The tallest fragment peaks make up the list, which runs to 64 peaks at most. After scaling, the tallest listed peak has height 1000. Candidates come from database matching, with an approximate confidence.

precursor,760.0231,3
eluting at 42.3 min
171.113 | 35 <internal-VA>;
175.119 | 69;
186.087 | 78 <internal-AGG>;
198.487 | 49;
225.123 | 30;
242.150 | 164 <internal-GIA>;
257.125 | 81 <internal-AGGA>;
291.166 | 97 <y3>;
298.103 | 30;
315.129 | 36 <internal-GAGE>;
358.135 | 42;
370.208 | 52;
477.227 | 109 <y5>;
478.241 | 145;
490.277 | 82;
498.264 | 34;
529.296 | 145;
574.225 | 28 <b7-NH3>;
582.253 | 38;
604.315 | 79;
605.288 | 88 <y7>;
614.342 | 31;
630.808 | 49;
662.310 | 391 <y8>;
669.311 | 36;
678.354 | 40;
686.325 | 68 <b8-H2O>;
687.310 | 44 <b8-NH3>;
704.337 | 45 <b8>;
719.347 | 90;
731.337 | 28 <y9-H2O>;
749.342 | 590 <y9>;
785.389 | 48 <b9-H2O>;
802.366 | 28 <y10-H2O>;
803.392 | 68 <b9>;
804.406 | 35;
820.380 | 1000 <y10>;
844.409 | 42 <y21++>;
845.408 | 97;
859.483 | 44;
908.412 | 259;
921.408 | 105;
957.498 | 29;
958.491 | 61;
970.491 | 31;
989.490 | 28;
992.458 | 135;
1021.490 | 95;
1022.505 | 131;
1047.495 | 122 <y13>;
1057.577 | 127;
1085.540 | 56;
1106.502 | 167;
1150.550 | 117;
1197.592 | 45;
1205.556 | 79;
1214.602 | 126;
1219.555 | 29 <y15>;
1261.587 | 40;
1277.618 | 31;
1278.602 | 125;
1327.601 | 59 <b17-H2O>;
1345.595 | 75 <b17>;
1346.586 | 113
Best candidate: FGGTGGNIVAGGAGDGGIASGGAGEGSK, probability 90%
Formula: C93H148N30O37; Precursor error: -6.4 ppm; Bonds covered: 12 of 27; Protein: IVY1 protein (SMACR_05470, A0A8S8ZIE2); Organism: Sordaria macrospora; Neutral mass: 2277.047 Da; Stretches of unproven order: F1-N7, A10-A13, G14-D15, G22-A23, G24-E25, G26-K28

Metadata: Source species: Sordaria macrospora. Recorded for this sample: strain: R19027 (wild type); genotype: wild type; genome: PRJNA391581; material: mycelium; time: 7 days; medium: BMM liquid medium; method: trypsin digestion, pH 8. Digestion protease: trypsin.